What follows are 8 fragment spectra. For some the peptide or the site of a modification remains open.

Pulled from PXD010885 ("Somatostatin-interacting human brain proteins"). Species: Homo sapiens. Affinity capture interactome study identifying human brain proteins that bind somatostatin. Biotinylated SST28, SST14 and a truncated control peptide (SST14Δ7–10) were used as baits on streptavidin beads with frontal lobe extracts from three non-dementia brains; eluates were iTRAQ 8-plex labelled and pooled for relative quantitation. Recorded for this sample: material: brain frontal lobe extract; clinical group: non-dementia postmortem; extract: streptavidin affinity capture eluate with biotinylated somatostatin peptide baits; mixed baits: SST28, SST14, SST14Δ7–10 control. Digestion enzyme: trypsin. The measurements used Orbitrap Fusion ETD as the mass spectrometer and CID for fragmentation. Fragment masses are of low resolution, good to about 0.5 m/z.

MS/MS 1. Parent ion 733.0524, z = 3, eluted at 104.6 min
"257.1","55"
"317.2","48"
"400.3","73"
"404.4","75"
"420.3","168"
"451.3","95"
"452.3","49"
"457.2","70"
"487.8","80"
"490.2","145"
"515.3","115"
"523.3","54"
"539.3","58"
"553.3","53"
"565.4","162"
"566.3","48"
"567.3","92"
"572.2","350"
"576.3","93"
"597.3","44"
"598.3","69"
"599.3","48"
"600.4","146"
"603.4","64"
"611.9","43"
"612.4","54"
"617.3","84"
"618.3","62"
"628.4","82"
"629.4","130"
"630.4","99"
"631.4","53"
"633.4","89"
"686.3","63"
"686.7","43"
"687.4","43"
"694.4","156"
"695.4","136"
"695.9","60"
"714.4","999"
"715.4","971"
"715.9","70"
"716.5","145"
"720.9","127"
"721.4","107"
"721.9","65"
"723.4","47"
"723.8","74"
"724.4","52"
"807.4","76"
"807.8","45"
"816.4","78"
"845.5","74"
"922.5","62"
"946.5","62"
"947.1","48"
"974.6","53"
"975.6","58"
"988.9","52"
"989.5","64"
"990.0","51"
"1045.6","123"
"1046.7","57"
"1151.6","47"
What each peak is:
mz,ion
451.3,y1
487.8,b6 2+
515.3,b2-NH3
523.3,b7 2+
565.4,y2
566.3,y2 iso1
567.3,y7-H2O 2+
576.3,y7 2+
603.4,b3
611.9,y8 2+
694.4,y3
816.4,b12 2+
845.5,b5
922.5,y5
946.5,a6
974.6,b6
1045.6,b7
1046.7,b7 iso1
1151.6,y7
Possible sequences: {"(+304.21)-VQALEEANN(+0.98)DLENK(+304.21) isolated at M+1": "tentative, 50%", "(+304.21)-VQALEEAN(+0.98)NDLENK(+304.21) isolated at M+1": "speculative, 35%"}

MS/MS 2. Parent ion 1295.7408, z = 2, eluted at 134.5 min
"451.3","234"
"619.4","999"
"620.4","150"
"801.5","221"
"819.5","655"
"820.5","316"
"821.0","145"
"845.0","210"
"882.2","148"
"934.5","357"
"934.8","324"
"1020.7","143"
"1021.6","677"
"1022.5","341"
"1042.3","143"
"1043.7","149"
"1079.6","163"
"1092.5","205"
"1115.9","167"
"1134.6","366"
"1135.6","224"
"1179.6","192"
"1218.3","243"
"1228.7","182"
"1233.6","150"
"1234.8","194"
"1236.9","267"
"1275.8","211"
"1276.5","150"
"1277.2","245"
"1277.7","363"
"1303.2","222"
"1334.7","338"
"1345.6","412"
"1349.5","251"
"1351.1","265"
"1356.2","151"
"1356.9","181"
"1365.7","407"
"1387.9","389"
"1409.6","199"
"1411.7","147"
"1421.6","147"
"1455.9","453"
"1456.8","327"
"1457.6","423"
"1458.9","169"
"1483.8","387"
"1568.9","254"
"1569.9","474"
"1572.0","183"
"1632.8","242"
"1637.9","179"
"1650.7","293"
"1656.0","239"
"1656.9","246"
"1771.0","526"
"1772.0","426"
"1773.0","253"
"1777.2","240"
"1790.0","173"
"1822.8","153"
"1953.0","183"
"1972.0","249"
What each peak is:
mz,ion
451.3,y1
619.4,y3
620.4,y3 iso1
801.5,b5 or y5-H2O
819.5,y5
820.5,y5 iso1
934.5,y6
1021.6,y7
1022.5,y7 iso1
1134.6,y8
1135.6,y8 iso1
1228.7,b8
1233.6,y9
1356.9,b9
1455.9,b10
1456.8,b10 iso1
1568.9,b11
1637.9,b12-H2O
1656.0,b12
1656.9,b12 iso1
1771.0,b13
1772.0,b13 iso1
1953.0,b15-H2O
Possible sequences: {"(+304.21)-SPAQILQWQVLSN(+0.98)TVPAK(+304.21) isolated at M+1": "fair, 70%", "(+304.21)-SPAQILQWQ(+0.98)VLSN(+0.98)TVPAK(+304.21)": "speculative, 10%"}
The extra dalton could be deamidation or an isotope peak.

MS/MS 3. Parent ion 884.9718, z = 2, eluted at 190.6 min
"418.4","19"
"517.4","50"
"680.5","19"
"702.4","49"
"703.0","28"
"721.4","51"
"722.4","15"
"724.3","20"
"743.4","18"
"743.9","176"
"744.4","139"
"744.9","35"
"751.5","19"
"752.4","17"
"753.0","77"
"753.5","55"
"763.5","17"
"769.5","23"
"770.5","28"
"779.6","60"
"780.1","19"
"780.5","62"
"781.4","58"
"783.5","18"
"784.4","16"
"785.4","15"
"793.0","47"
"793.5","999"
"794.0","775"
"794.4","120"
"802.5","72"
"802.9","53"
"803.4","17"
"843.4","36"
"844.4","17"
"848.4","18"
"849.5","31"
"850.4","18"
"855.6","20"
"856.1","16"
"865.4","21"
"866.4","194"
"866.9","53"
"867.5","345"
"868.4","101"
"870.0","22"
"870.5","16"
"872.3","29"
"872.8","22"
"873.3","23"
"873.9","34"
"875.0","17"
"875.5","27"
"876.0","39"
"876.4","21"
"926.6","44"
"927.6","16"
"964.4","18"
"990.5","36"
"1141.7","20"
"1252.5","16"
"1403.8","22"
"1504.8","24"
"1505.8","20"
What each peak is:
mz,ion
418.4,b1
517.4,b2
680.5,b3
779.6,b4
843.4,y7
844.4,y7 iso1
876.0,precursor-H2O 2+
926.6,b5
927.6,b5 iso1
990.5,y8
1141.7,b7
1403.8,b9
1504.8,b10
1505.8,b10 iso1
Possible sequences: {"(+304.21)-LVYVFSQDFTVF": "good, 90%"}
Formula: C80[13C]7H125N16[15N]O22 | Calculated monoisotopic mass: 1767.9390 Da

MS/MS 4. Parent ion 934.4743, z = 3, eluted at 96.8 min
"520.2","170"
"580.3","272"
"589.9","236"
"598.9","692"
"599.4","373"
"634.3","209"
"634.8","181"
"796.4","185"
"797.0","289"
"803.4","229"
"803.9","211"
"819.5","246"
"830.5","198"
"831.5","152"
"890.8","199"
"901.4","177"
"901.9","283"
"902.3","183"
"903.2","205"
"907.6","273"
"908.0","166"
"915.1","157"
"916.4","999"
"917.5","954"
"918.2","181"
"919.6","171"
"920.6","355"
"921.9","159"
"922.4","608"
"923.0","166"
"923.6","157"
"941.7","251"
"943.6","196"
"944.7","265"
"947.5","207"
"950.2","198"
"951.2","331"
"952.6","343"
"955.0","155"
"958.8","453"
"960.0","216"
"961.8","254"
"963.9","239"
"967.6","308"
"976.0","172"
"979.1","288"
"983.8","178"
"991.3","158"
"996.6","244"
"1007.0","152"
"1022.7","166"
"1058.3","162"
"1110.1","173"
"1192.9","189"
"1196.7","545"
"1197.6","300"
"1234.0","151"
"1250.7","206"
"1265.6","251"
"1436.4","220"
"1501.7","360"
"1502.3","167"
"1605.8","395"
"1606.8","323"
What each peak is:
mz,ion
580.3,y2
598.9,y8 2+
634.3,b12 2+ or y9 2+
796.4,y13 2+
803.4,b16 2+
916.4,b18-H2O 2+
952.6,y6
976.0,b19 2+ or y16 2+
1196.7,y8
1197.6,y8 iso1
1605.8,b16
1606.8,b16 iso1
Possible sequences: {"YLSSVSSQETQGGPLAPM(+15.99)TGTIEK(+304.21)": "fair, 75%"}

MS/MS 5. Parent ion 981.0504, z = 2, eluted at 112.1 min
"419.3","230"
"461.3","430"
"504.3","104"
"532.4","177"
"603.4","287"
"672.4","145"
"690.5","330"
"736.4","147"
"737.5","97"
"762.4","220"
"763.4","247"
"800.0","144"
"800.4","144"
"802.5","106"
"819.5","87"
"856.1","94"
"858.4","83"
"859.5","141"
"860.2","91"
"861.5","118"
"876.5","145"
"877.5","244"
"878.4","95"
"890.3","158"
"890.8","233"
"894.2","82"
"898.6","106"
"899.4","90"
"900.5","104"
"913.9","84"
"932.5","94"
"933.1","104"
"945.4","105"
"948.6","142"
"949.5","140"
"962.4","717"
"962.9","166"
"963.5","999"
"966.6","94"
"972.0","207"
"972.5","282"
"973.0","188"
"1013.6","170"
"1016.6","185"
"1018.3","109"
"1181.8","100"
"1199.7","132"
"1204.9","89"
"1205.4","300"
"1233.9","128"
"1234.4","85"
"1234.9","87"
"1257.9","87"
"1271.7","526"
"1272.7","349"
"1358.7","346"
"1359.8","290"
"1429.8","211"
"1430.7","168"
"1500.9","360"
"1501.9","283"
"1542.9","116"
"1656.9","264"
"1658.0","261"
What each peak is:
mz,ion
419.3,b1
461.3,y4
504.3,a2
532.4,b2
603.4,b3
672.4,b4-H2O
690.5,b4
762.4,y7
861.5,y8
900.5,b6
948.6,y9
972.0,precursor-H2O 2+
1013.6,b7
1181.8,b9-H2O
1199.7,b9
1271.7,y12
1272.7,y12 iso1
1358.7,y13
1359.8,y13 iso1
1429.8,y14
1430.7,y14 iso1
1500.9,b12
1501.9,b12 iso1
1542.9,y15
Possible sequences: {"(+304.21)-NLASPLLSVSVDGTQR": "firm, 99%"}
Formula: C77[13C]7H145N24[15N]O28 | Calculated monoisotopic mass: 1960.0896 Da

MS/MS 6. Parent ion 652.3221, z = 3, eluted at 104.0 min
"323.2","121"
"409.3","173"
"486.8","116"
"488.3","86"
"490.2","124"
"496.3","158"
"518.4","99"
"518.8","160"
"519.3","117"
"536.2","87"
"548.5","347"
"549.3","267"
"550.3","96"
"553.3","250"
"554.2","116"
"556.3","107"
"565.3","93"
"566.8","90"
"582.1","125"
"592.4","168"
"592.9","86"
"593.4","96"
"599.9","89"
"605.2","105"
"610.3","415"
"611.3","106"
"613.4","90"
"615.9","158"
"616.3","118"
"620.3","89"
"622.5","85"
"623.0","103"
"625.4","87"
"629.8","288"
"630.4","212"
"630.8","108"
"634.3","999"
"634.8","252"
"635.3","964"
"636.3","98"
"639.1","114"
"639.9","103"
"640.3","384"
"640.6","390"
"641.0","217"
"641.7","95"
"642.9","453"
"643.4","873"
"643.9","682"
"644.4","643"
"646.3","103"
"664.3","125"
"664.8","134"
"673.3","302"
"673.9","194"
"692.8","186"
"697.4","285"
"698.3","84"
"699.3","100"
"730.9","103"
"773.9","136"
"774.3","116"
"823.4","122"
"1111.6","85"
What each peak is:
mz,ion
409.3,y3
496.3,y4
518.8,b9-H2O 2+
536.2,y5-NH3
553.3,y5
554.2,y5 iso1
556.3,b10 2+
566.8,y12 2+
610.3,y6
611.3,y6 iso1
629.8,b11 2+
640.6,y13 2+
646.3,precursor-H2O 3+
673.3,b12 2+
697.4,y7
698.3,y7 iso1
823.4,b6
1111.6,b10
Possible sequences: {"(+304.21)-SLGGGFSSGGFSGGSFSR": "good, 90%"}
Formula: C78[13C]7H127N24[15N]O28 | Calculated monoisotopic mass: 1953.9488 Da

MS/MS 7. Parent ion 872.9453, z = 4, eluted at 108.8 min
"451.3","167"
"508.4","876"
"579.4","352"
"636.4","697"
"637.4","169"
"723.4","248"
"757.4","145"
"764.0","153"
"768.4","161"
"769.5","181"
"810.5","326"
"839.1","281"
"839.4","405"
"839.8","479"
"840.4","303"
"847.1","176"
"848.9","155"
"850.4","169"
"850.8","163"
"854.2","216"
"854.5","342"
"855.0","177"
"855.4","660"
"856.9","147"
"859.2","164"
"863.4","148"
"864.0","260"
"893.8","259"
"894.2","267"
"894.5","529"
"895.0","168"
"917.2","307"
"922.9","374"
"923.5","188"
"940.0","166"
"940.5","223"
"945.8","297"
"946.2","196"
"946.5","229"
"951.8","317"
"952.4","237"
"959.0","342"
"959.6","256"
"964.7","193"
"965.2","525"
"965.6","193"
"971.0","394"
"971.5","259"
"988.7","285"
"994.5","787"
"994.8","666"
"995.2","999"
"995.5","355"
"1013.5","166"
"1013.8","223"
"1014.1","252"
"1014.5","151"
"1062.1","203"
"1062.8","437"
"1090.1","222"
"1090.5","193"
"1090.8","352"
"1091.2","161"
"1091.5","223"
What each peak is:
mz,ion
451.3,y1
508.4,y2
579.4,y3
636.4,y4
637.4,y4 iso1
723.4,y5
810.5,y6
894.5,b12 2+
922.9,b21 3+
959.0,b13 2+
964.7,y16 2+
971.0,b23 3+
994.8,b24 3+
1090.1,y18 2+
Possible sequences: {"LEK(+304.21)EIETYHNLLEGGQEDFESSGAGK(+304.21)": "good, 90%"}
Formula: C138[13C]14H238N38[15N]2O53 | Calculated monoisotopic mass: 3487.7568 Da

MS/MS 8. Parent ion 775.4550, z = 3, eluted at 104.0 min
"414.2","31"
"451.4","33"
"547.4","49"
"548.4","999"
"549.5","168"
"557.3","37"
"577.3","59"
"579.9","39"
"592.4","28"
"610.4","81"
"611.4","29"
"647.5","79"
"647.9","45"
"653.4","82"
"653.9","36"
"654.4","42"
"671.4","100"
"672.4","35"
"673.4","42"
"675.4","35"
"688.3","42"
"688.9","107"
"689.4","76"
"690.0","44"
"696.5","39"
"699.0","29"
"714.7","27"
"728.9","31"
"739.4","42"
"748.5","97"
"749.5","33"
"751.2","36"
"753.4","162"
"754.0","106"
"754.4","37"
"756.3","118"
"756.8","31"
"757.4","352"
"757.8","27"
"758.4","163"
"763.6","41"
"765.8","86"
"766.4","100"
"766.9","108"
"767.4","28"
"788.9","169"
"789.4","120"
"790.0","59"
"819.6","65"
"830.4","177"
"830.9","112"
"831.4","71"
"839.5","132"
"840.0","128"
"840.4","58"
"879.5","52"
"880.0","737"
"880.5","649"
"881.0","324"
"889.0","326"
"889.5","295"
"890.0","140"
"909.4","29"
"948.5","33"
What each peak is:
mz,ion
451.4,y1
548.4,y2
549.5,y2 iso1
610.4,y9-H2O 2+
647.5,y3
653.4,b9 2+
688.9,b10 2+
748.5,y4
749.5,y4 iso1
753.4,b11 2+
757.4,y11 2+
788.9,b12 2+
819.6,y5
830.4,b13-H2O 2+
839.5,b13 2+
880.0,b14-H2O 2+
889.0,b14 2+
948.5,y6
Possible sequences: {"HGAK(+304.21)LLYAFAEATVPK(+304.21)": "firm, 99%"}
Formula: C95[13C]14H174N26[15N]2O27 | Calculated monoisotopic mass: 2323.3514 Da